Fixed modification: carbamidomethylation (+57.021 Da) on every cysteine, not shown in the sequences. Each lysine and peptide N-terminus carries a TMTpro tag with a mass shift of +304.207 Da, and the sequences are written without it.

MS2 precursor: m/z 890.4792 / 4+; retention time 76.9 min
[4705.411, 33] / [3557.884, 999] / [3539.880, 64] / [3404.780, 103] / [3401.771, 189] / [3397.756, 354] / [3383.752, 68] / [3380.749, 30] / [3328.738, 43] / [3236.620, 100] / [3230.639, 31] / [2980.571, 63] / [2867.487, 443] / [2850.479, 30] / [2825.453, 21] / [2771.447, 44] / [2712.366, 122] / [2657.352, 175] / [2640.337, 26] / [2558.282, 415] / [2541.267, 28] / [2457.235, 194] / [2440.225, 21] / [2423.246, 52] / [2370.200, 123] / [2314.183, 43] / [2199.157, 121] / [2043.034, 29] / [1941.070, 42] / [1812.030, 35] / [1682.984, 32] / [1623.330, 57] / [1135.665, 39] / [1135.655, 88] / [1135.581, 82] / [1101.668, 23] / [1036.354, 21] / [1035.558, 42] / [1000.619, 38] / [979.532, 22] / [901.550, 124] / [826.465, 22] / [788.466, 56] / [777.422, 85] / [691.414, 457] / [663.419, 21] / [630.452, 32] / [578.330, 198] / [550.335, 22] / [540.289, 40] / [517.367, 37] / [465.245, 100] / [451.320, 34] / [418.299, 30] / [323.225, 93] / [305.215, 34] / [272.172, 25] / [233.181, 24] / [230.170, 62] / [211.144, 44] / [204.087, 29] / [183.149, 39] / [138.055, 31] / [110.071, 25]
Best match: CILPLVTSGDEEEEKDYKGPNPR, 99%
Precursor error: +0.6 ppm
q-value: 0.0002
Protein match: Endoplasmic reticulum lectin (Erlec1, A6JQD3)
Location: 79-101
Species: Rattus norvegicus
Precursor neutral mass: 3557.888 Da
Residues the ladder does not order: S8-G9, K15-D16, Y17-K18, G19-N21, P22-R23
Marked peaks:
- b3, 691.414
- b2, 578.330
- b5, 901.550
- y13, 2199.157
- b1, 465.245
- y7, 1135.655
- b4, 788.466
- y19, 2771.447
- y14, 2314.183
- y12(2+), 1035.558
- y11, 1941.070
- y5, 540.289
- b6, 1000.619
- y10, 1812.030
- whole tag, 305.215
- y9, 1682.984
- y20-18, 2850.479
- y17-18, 2541.267
- y18-18, 2640.337
- y2, 272.172
- b7, 1101.668
- a2, 550.335
- y16-18, 2440.225
- a3, 663.419

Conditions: Material from Rattus norvegicus was analysed. Digestion was done with trypsin. For these measurements the instrument was Q Exactive HF.